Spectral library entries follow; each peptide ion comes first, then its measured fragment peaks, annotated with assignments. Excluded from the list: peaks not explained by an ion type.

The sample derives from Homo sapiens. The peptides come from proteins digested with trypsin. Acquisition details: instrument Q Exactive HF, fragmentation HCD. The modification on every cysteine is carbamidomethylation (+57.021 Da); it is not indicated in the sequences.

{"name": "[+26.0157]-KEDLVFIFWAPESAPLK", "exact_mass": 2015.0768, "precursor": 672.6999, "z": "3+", "mass": [147.113, 155.117, 159.091, 183.149, 199.107, 211.144, 227.102, 357.249, 611.339, 741.415, 758.408, 812.450, 871.488, 1018.559], "i": [20.1, 5.0, 100.0, 18.4, 5.6, 10.2, 8.0, 42.0, 7.6, 67.6, 22.7, 23.0, 11.4, 17.9], "label": ["y1", "b1", "W immonium", "int(PL-CO)", "int(PE-CO)", "int(PL)", "int(PE)", "y3", "b5", "y7", "b6", "y8", "b7", "b8"]}
Estimated confidence: 85%

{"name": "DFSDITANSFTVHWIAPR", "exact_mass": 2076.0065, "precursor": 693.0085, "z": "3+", "mass": [145.097, 159.092, 173.092, 175.119, 183.111, 197.129, 201.124, 203.066, 215.139, 235.107, 263.101, 272.172, 332.123, 343.209, 350.135, 456.292, 465.163, 642.368, 779.433, 878.491, 979.545, 1126.603, 1213.640, 1327.694], "i": [3.5, 14.2, 6.9, 18.8, 3.4, 3.0, 5.1, 3.7, 6.4, 100.0, 28.6, 16.6, 4.1, 20.5, 4.9, 7.3, 6.1, 19.2, 22.9, 16.6, 18.9, 6.0, 4.0, 5.6], "label": ["int(TA-CO)", "W immonium", "int(TA)", "y1", "int(TV-H2O)", "int(IT-H2O)", "int(TV)", "int(SD)", "int(IT)", "a2", "b2", "y2", "b3-H2O", "y3", "b3", "y4", "b4", "y5", "y6", "y7", "y8", "y9", "y10", "y11"]}
Estimated confidence: 99%